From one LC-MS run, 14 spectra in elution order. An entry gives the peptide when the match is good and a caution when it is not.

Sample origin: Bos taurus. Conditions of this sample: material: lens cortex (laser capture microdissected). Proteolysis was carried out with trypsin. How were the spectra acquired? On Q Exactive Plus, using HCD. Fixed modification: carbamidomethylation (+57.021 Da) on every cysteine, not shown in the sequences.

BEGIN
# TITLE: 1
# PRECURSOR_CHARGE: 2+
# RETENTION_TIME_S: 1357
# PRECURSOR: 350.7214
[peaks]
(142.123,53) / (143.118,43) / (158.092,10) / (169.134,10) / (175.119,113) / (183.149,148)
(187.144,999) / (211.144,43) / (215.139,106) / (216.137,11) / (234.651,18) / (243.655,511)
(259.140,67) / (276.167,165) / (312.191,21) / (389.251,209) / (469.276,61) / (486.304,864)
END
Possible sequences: unassigned

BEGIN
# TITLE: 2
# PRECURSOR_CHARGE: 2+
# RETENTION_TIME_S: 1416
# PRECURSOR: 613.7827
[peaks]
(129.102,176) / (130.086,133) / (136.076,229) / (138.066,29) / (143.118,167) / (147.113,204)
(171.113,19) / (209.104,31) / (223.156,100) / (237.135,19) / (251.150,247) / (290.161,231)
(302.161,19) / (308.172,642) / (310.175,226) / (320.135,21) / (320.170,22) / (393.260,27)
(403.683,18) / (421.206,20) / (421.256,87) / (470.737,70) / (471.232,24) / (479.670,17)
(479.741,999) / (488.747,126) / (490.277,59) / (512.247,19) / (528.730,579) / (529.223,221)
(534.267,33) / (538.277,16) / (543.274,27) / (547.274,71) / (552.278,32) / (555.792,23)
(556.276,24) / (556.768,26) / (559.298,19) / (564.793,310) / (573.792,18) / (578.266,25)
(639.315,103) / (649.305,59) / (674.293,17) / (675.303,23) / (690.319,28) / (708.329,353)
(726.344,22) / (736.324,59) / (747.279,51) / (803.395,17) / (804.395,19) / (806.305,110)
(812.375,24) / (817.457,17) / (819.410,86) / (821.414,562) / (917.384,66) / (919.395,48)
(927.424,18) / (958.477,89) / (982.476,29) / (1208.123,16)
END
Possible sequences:
1) AVHLS(ph)SGGQYK, good
Matched intensity: 83%; Bonds covered: 8 of 10
Fragment annotation: 129.102 -> y1-H2O, 130.086 -> y1-NH3, 136.076 -> Imm-Y, 143.118 -> a2, 147.113 -> y1, 171.113 -> b2, 223.156 -> HL-CO internal, 237.135 -> VH internal, 251.150 -> HL internal, 290.161 -> b3-H2O, 308.172 -> b3, 310.175 -> y2, 393.260 -> a4, 421.206 -> y3-NH3, 421.256 -> b4, 479.741 -> y9-H3PO4(2+), 490.277 -> b5-H3PO4, 528.730 -> y9(2+), 552.278 -> y5, 564.793 -> parent-H3PO4(2+), 578.266 -> y10(2+), 639.315 -> y6, 708.329 -> y7-H3PO4, 806.305 -> y7, 819.410 -> b9-H3PO4, 821.414 -> y8-H3PO4, 917.384 -> b9, 919.395 -> y8, 958.477 -> y9-H3PO4, 982.476 -> b10-H3PO4

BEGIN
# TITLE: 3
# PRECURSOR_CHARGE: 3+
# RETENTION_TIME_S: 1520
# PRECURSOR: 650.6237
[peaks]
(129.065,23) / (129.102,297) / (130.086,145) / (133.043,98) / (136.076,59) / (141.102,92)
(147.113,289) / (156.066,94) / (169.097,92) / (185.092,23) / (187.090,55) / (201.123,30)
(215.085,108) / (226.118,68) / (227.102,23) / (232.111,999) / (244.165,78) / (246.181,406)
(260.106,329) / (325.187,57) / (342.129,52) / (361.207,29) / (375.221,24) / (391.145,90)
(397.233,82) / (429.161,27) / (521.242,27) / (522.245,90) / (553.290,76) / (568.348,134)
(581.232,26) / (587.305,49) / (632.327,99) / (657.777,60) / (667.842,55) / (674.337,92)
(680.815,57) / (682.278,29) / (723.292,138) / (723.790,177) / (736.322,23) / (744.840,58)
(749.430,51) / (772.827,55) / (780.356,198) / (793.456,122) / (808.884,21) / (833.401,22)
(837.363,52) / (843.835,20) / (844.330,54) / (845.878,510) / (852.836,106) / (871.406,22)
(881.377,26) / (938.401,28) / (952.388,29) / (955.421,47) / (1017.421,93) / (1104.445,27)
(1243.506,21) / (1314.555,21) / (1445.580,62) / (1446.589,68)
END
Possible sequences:
1) CVMAQYN(deam)RHDSPEDVK, good
Matched intensity: 63%; Bonds covered: 9 of 15
Fragment annotation: 129.102 -> y1-H2O, 130.086 -> y1-NH3, 133.043 -> a1, 136.076 -> Imm-Y, 147.113 -> y1, 185.092 -> SP internal, 227.102 -> PE internal, 232.111 -> a2, 246.181 -> y2, 260.106 -> b2, 342.129 -> PED internal, 361.207 -> y3, 391.145 -> b3, 429.161 -> DSPE internal, 587.305 -> y5, 674.337 -> y6, 680.815 -> y11(2+), 682.278 -> b11(2+), 736.322 -> y12-NH3(2+), 744.840 -> y12(2+), 780.356 -> y13(2+), 837.363 -> y14-NH3(2+), 843.835 -> b14-H2O(2+), 844.330 -> b14-NH3(2+), 845.878 -> y14(2+), 852.836 -> b14(2+)

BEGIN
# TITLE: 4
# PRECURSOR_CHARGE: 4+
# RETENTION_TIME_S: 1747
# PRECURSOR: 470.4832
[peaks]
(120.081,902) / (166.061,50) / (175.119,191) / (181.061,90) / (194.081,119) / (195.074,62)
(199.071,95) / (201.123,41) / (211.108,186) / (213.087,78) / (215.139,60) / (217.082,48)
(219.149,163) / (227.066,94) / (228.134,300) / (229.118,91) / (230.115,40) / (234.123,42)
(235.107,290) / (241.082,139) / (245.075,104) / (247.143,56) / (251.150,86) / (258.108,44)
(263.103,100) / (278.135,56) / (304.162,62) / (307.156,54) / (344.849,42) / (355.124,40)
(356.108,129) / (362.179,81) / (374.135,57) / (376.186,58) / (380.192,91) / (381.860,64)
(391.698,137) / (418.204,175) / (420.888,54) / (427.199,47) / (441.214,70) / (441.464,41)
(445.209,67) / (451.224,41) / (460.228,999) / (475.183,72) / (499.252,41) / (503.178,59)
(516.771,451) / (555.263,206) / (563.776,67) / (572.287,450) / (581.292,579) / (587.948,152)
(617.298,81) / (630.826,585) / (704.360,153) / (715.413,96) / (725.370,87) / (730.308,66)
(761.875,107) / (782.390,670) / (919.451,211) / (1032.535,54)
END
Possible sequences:
1) VQEDFVEIHGK(ac)HNER, good
Matched intensity: 81%; Bonds covered: 13 of 14
Fragment annotation: 120.081 -> Imm-F, 175.119 -> y1, 201.123 -> VE-CO internal, 211.108 -> b2-NH3, 217.082 -> ED-CO internal, 219.149 -> FV-CO internal, 227.066 -> ED-H2O internal, 228.134 -> b2, 229.118 -> VE internal, 230.115 -> QE-CO internal, 235.107 -> DF-CO internal, 245.075 -> ED internal, 247.143 -> FV internal, 251.150 -> IH internal, 258.108 -> QE internal, 263.103 -> DF internal, 278.135 -> y4(2+), 304.162 -> y2, 307.156 -> y7(3+), 344.849 -> y8(3+), 362.179 -> EIH-H2O internal, 376.186 -> FVE internal, 380.192 -> EIH internal, 391.698 -> y6(2+), 418.204 -> y3, 420.888 -> y10(3+), 451.224 -> y7-H2O(2+), 460.228 -> y7(2+), 516.771 -> y8(2+), 555.263 -> y4, 572.287 -> y9-H2O(2+), 581.292 -> y9(2+), 630.826 -> y10(2+), 704.360 -> y11(2+), 725.370 -> y5, 761.875 -> y12(2+), 782.390 -> y6, 919.451 -> y7, 1032.535 -> y8

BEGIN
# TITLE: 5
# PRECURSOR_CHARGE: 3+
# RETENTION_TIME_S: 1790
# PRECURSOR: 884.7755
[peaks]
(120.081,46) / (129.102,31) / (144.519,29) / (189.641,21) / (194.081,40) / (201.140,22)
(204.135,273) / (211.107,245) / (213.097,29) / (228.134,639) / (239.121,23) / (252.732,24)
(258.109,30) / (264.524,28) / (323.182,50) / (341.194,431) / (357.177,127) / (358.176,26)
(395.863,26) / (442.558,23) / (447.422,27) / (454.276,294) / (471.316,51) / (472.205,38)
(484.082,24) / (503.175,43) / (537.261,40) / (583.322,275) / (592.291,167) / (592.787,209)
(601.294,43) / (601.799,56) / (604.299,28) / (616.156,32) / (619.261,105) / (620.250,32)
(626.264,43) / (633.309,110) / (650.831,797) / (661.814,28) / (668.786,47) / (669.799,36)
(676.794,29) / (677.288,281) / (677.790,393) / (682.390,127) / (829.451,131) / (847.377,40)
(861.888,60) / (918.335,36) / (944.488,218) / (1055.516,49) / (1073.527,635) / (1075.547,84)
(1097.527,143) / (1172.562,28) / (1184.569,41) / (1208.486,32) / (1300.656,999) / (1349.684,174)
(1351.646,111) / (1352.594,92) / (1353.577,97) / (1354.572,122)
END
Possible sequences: unidentified

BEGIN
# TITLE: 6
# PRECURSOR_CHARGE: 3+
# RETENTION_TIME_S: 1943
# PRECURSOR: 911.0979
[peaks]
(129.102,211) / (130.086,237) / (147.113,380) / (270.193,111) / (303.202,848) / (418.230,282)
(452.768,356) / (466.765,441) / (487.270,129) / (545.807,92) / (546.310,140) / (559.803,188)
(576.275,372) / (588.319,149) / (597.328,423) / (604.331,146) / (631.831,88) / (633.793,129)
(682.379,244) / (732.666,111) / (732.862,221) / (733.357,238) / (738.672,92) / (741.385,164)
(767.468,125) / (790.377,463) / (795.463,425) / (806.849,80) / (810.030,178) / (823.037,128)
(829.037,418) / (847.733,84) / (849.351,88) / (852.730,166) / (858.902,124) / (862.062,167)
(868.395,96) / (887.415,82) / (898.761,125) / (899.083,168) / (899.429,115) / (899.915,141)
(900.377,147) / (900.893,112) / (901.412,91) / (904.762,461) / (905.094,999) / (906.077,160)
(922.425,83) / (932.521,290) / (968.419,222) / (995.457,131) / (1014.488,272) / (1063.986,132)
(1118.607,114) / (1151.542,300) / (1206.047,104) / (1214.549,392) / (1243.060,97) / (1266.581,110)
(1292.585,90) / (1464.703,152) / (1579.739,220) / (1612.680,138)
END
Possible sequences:
1) LRQFHLHWGSSDDHGSEHSVDGVK via the M+1 peak, firm
Matched intensity: 73%; Bonds covered: 17 of 23
Fragment annotation: 129.102 -> y1-H2O, 130.086 -> y1-NH3, 147.113 -> y1, 270.193 -> b2, 303.202 -> y3, 418.230 -> y4, 466.765 -> b7(2+), 559.803 -> b8(2+), 576.275 -> y11(2+), 588.319 -> b9(2+), 604.331 -> y6, 631.831 -> b10(2+), 633.793 -> y12(2+), 682.379 -> b5, 732.862 -> b12(2+), 733.357 -> b12(2+) M+1, 741.385 -> y7, 767.468 -> a6, 790.377 -> b13(2+), 795.463 -> b6, 806.849 -> y16(2+), 858.902 -> b14(2+), 887.415 -> b15(2+), 904.762 -> parent-H2O(3+), 905.094 -> parent-NH3(3+), 922.425 -> b16-NH3(2+), 932.521 -> b7, 968.419 -> y18(2+), 995.457 -> b17(2+), 1014.488 -> y10, 1063.986 -> b18(2+), 1118.607 -> b8, 1151.542 -> y11, 1206.047 -> b21-NH3(2+), 1214.549 -> b21(2+), 1243.060 -> b22(2+), 1266.581 -> y12, 1292.585 -> b23(2+), 1464.703 -> b12, 1579.739 -> b13, 1612.680 -> y16

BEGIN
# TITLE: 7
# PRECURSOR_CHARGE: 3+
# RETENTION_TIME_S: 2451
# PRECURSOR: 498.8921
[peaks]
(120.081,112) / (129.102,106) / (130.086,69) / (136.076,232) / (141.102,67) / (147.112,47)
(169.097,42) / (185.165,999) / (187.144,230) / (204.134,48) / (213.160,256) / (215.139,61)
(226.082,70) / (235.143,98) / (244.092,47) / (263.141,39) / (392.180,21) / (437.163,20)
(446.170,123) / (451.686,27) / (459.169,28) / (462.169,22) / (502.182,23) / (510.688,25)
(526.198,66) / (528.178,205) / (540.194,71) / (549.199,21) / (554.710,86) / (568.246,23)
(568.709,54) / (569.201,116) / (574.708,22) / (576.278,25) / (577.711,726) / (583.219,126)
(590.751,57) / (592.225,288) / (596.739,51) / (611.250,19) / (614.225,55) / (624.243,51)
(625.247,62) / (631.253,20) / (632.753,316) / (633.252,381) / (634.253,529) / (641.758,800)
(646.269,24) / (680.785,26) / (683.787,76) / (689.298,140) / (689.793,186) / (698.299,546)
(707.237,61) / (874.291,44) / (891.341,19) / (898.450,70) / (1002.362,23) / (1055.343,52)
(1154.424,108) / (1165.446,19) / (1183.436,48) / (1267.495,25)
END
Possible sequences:
1) VIVYEMENFQGK, carrying a calcium ion in place of two protons (+37.947 Da) at an undetermined site, good
Fragment annotation: 120.081 -> Imm-F, 129.102 -> y1-H2O, 130.086 -> y1-NH3, 136.076 -> Imm-Y, 147.112 -> y1, 185.165 -> a2, 204.134 -> y2, 213.160 -> b2, 235.143 -> VY-CO internal, 263.141 -> VY internal, 392.180 -> VYE internal, 437.163 -> y7-H2O(2+), 446.170 -> y7(2+), 502.182 -> y8-NH3(2+), 510.688 -> y8(2+), 576.278 -> y5-NH3, 583.219 -> y9-H2O(2+), 592.225 -> y9(2+), 632.753 -> y10-H2O(2+), 633.252 -> y10-NH3(2+), 641.758 -> y10(2+), 689.298 -> y11-H2O(2+), 689.793 -> y11-NH3(2+), 698.299 -> y11(2+), 891.341 -> y7, 1002.362 -> y8-H2O, 1165.446 -> y9-H2O, 1183.436 -> y9

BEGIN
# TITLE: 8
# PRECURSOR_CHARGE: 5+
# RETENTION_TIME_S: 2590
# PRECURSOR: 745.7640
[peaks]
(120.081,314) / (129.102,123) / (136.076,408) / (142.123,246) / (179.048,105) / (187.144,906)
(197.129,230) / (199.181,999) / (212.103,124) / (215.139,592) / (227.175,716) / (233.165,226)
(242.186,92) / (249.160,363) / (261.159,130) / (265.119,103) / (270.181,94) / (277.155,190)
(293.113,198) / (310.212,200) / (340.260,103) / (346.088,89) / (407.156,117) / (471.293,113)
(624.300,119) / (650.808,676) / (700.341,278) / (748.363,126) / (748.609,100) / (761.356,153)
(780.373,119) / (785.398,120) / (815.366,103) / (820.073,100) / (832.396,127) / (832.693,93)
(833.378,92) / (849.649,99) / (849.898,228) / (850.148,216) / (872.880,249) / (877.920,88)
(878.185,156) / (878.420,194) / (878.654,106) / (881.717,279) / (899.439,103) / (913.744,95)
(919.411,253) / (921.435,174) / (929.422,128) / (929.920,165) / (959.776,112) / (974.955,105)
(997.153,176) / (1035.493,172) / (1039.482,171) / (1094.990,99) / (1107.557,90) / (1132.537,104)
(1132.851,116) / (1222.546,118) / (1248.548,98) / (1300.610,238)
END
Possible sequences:
1) ITLYENPNFTGKKMEVIDDDVPSFHAHGYQEK via the M+2 peak, good
Matched intensity: 42%; Bonds covered: 11 of 31
Fragment annotation: 120.081 -> Imm-F, 129.102 -> y1-H2O, 136.076 -> Imm-Y, 187.144 -> a2, 197.129 -> b2-H2O, 215.139 -> b2, 310.212 -> b3-H2O, 346.088 -> DDD internal, 407.156 -> YEN internal, 624.300 -> y5, 650.808 -> y11(2+), 700.341 -> y12(2+), 761.356 -> y6, 815.366 -> y14(2+), 832.396 -> y7, 872.880 -> y15(2+), 929.422 -> y16(2+), 929.920 -> y16(2+) M+1, 997.153 -> y26(3+), 1132.537 -> y29(3+), 1300.610 -> y11

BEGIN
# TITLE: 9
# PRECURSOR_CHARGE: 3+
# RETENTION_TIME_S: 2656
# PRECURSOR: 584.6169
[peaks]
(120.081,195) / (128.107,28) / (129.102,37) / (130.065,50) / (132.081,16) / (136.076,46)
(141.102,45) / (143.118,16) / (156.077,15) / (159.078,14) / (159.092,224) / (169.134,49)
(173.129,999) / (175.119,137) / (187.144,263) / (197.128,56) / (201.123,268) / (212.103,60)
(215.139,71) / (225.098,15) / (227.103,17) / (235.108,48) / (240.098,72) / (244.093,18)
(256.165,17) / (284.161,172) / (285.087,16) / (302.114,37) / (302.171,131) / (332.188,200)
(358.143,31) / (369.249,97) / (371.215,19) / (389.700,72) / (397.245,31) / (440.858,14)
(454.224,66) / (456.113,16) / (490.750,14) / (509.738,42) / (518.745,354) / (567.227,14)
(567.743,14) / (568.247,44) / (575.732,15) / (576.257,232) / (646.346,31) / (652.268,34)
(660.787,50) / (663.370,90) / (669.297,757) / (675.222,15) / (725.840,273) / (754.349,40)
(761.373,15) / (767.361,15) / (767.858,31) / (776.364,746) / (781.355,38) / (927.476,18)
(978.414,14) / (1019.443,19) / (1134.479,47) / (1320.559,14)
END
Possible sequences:
1) SLTLWDEEDFQGRR, firm
Matched intensity: 85%; Bonds covered: 9 of 13
Fragment annotation: 120.081 -> Imm-F, 159.092 -> Imm-W, 173.129 -> a2, 175.119 -> y1, 187.144 -> LT-CO internal, 197.128 -> LT-H2O internal, 201.123 -> b2, 215.139 -> LT internal, 284.161 -> b3-H2O, 302.114 -> WD internal, 302.171 -> b3, 332.188 -> y5(2+), 371.215 -> y3-NH3, 389.700 -> y6(2+), 397.245 -> b4-H2O, 454.224 -> y7(2+), 509.738 -> y8-H2O(2+), 518.745 -> y8(2+), 567.743 -> y9-NH3(2+), 576.257 -> y9(2+), 646.346 -> y5-NH3, 660.787 -> y10-NH3(2+), 663.370 -> y5, 669.297 -> y10(2+), 725.840 -> y11(2+), 761.373 -> y6-NH3, 767.361 -> y12-H2O(2+), 767.858 -> y12-NH3(2+), 776.364 -> y12(2+), 1134.479 -> y9-NH3, 1320.559 -> y10-NH3

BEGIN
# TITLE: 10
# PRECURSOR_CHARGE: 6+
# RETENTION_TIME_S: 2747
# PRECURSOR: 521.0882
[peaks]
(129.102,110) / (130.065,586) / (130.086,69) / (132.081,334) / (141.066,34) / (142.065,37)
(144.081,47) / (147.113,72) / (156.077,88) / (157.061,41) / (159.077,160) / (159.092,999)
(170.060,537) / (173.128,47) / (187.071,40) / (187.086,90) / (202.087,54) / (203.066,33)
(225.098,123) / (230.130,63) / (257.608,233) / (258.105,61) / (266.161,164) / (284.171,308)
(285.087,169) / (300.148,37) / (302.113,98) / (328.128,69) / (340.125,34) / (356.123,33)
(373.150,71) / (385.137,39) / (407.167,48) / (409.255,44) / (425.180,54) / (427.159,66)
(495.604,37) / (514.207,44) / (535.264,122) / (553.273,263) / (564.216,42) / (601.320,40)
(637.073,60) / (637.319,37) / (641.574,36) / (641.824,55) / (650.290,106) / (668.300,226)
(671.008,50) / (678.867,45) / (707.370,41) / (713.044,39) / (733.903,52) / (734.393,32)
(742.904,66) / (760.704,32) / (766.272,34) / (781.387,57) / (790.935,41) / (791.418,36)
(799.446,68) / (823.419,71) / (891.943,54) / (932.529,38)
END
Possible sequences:
1) WDAWSN(deam)SHHSDSLLSLRPLHIDGPDHK, tentative
Fragment annotation: 129.102 -> y1-H2O, 130.086 -> y1-NH3, 147.113 -> y1, 159.092 -> Imm-W, 266.161 -> y2-H2O, 284.171 -> y2, 302.113 -> b2, 340.125 -> N(deam)SH internal, 373.150 -> b3, 385.137 -> DGPD internal, 407.167 -> GPDH internal, 427.159 -> SN(deam)SH internal, 495.604 -> y13(3+), 535.264 -> y5-H2O, 553.273 -> y5, 650.290 -> y6-H2O, 668.300 -> y6, 713.044 -> y19(3+), 733.903 -> y13-H2O(2+), 734.393 -> y13-NH3(2+), 742.904 -> y13(2+), 781.387 -> y7, 790.935 -> y14-NH3(2+), 799.446 -> y14(2+)

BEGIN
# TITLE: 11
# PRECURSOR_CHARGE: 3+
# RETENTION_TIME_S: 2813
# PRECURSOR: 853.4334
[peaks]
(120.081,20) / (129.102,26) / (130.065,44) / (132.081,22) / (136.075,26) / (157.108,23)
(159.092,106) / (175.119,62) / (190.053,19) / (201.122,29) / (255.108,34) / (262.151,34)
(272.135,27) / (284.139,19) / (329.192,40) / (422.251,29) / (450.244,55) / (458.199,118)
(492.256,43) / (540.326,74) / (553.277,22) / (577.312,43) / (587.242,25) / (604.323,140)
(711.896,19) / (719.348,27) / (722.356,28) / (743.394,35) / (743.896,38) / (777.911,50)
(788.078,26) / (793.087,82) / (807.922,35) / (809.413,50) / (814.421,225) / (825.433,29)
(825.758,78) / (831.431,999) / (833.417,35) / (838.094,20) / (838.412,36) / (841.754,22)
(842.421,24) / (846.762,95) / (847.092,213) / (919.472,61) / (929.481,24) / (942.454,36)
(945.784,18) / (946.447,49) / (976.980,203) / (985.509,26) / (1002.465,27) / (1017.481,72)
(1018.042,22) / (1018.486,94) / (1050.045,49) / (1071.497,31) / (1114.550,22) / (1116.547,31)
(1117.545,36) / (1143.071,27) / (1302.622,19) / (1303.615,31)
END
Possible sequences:
1) DRADEILEETLLRGPEDM(ox)KPGR via the M+2 peak, good
Matched intensity: 66%; Bonds covered: 11 of 21
Fragment annotation: 157.108 -> y1-H2O, 175.119 -> y1, 255.108 -> b2-NH3, 272.135 -> b2, 329.192 -> y3, 458.199 -> b4, 540.326 -> y5-CH4SO, 587.242 -> b5, 604.323 -> y5, 719.348 -> y6, 743.394 -> y13(2+), 743.896 -> y13(2+) M+1, 777.911 -> b13(2+), 807.922 -> y14(2+), 814.421 -> y21(3+), 831.431 -> parent-CH4SO(3+), 846.762 -> parent-H2O(3+), 847.092 -> parent-NH3(3+), 919.472 -> b16(2+), 942.454 -> b8, 976.980 -> b17(2+), 1002.465 -> y9, 1018.042 -> y18-CH4SO(2+), 1050.045 -> y18(2+), 1071.497 -> b9, 1114.550 -> b19(2+), 1143.071 -> y20(2+)

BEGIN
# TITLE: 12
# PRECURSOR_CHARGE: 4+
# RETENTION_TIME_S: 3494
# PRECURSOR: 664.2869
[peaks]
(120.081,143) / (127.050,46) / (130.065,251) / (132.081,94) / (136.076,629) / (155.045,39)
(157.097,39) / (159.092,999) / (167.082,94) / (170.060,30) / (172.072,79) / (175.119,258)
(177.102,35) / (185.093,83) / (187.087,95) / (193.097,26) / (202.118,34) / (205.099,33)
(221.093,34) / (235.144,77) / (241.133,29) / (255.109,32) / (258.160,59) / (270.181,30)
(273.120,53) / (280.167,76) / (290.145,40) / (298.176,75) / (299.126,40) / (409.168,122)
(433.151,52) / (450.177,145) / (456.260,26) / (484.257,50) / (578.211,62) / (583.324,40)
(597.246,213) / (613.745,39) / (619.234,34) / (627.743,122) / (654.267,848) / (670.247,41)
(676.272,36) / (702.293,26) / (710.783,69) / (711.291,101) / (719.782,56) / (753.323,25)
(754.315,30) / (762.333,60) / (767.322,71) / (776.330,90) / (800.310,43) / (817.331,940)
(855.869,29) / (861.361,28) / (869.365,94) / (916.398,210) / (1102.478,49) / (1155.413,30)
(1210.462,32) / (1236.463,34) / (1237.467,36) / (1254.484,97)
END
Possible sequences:
1) NTMEIQEDDVPS(ph)LWVYGFCDR, tentative
2) NT(ph)MEIQEDDVPSLWVYGFCDR, tentative
Too few site-determining ions to place the modification firmly.
Fragment annotation (best match): 120.081 -> Imm-F, 136.076 -> Imm-Y, 159.092 -> Imm-W, 175.119 -> y1, 177.102 -> GF-CO internal, 193.097 -> YG-CO internal, 205.099 -> GF internal, 221.093 -> YG internal, 273.120 -> y2-NH3, 290.145 -> y2, 299.126 -> y4(2+), 409.168 -> y6(2+), 433.151 -> y3-NH3, 450.177 -> y3, 597.246 -> y4, 654.267 -> y5, 800.310 -> y6-NH3, 817.331 -> y6, 916.398 -> y7, 1102.478 -> y8

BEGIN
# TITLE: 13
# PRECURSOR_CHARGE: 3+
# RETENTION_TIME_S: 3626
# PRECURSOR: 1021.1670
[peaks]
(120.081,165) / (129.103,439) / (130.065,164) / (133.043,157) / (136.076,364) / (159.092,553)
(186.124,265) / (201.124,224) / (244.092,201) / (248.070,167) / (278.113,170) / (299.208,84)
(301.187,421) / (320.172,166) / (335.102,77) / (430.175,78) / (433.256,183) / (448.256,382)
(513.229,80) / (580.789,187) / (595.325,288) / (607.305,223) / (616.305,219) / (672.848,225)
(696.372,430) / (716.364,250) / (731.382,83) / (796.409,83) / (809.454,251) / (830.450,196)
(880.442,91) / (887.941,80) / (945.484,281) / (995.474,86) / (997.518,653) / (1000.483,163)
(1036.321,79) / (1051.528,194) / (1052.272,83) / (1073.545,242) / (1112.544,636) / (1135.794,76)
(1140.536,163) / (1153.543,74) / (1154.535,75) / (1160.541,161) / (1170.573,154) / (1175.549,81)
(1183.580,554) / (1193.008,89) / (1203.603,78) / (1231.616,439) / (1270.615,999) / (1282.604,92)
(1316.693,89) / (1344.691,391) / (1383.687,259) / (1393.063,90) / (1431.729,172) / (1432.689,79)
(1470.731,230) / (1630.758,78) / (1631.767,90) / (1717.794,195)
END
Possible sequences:
1) YRLPSNVDQSALSCSLSADGMLTFFGPK, fair
Fragment annotation: 120.081 -> Imm-F, 129.103 -> y1-H2O, 133.043 -> Imm-C(cam), 136.076 -> Imm-Y, 201.124 -> LS internal, 244.092 -> DQ internal, 248.070 -> SC internal, 301.187 -> y3, 320.172 -> b2, 335.102 -> SCS internal, 433.256 -> b3, 448.256 -> y4, 513.229 -> PSNVD internal, 580.789 -> b10(2+), 595.325 -> y5, 607.305 -> b11-H2O(2+), 616.305 -> b11(2+), 672.848 -> b12(2+), 696.372 -> y6, 716.364 -> b13(2+), 731.382 -> b6, 809.454 -> y7, 830.450 -> b7, 945.484 -> b8, 997.518 -> y9, 1073.545 -> b9, 1112.544 -> y10, 1183.580 -> y11, 1231.616 -> b11, 1270.615 -> y12, 1316.693 -> a12, 1344.691 -> b12, 1383.687 -> y13, 1431.729 -> b13, 1470.731 -> y14, 1630.758 -> y15, 1631.767 -> y15 M+1, 1717.794 -> y16

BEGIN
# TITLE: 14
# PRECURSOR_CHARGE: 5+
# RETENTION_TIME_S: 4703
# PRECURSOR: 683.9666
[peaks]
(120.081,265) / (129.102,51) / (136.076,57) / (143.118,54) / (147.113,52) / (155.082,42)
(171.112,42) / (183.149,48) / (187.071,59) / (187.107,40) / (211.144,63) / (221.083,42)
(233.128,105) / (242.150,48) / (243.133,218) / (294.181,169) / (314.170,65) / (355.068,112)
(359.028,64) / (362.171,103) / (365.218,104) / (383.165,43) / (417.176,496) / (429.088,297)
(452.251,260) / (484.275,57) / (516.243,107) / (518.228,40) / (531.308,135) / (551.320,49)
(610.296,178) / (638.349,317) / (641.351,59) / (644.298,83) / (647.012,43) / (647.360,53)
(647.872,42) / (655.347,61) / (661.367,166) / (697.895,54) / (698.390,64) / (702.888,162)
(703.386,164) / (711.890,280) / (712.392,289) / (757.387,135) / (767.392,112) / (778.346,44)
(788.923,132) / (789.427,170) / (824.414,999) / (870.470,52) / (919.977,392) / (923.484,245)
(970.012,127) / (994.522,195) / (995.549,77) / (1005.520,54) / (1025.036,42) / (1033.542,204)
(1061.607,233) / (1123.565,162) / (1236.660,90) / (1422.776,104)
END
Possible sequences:
1) SGTHNIKPLLPYTPGFDVAGIIEAVGESVSAFK via the M+1 peak, firm
Matched intensity: 80%; Bonds covered: 19 of 32
Fragment annotation: 120.081 -> Imm-F, 129.102 -> y1-H2O, 136.076 -> Imm-Y, 143.118 -> VA-CO internal, 147.113 -> y1, 155.082 -> PG internal, 171.112 -> VA internal, 183.149 -> PL-CO internal, 187.071 -> GE internal, 187.107 -> SV internal, 211.144 -> PL internal, 242.150 -> AGI internal, 243.133 -> IE internal, 294.181 -> y2, 314.170 -> IEA internal, 362.171 -> PYT internal, 365.218 -> y3, 383.165 -> b4, 417.176 -> PGFD internal, 452.251 -> y4, 516.243 -> PYTPG internal, 531.308 -> b10(2+), 551.320 -> y5, 610.296 -> b6, 638.349 -> y6, 661.367 -> b12(2+), 702.888 -> b13-H2O(2+), 703.386 -> b13-H2O(2+) M+1, 711.890 -> b13(2+), 712.392 -> b13(2+) M+1, 767.392 -> y7, 788.923 -> b15(2+), 789.427 -> b15(2+) M+1, 824.414 -> y8, 919.977 -> b17(2+), 923.484 -> y9, 994.522 -> y10, 1025.036 -> b20-NH3(2+), 1033.542 -> b20(2+), 1061.607 -> b10, 1123.565 -> y11, 1422.776 -> b13